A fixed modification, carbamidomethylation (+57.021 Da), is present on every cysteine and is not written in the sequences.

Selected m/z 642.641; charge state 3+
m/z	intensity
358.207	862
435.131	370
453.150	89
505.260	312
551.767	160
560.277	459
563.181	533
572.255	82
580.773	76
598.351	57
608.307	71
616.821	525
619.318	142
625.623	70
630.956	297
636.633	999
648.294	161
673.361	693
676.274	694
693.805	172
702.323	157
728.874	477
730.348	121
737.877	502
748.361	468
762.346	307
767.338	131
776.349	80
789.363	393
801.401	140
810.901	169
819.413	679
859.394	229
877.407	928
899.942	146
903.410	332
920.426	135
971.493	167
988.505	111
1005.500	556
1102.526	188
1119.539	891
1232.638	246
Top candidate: QCYELLNKEENFPNK (prob. 0.99)
Modifications: only the fixed ones | Formula: C84H128N22O28S | Share of listed intensity explained: 83% | Neutral mass: 1924.901 Da | Residues the ladder does not order: Q1-C2, N11-F12, P13-K15
What each peak is:
636.633	parent-H2O+++
877.407	y7
1119.539	y9
358.207	y3
676.274	b5-H2O
673.361	y11++
819.413	y13++
1005.500	y8
563.181	b4-H2O
616.821	y10++
737.877	y12++
728.874	y12-H2O++
748.361	y6
560.277	y9++
789.363	b6-H2O
435.131	b3-NH3
903.410	b7-H2O
1232.638	y10
859.394	y7-H2O
1102.526	y9-NH3
810.901	y13-NH3++
551.767	y9-NH3++
702.323	b11-H2O++
619.318	y5
730.348	y6-H2O
776.349	b12-NH3++
580.773	b9-H2O++
608.307	y10-NH3++

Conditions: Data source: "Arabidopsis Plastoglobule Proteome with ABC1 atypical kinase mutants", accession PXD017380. The sample originates from Arabidopsis thaliana. Experimental condition: strain: Col-0; time: 2.5 weeks growth; medium: soil, 16 hour photoperiod. The protease here was trypsin. Instrument = Q Exactive.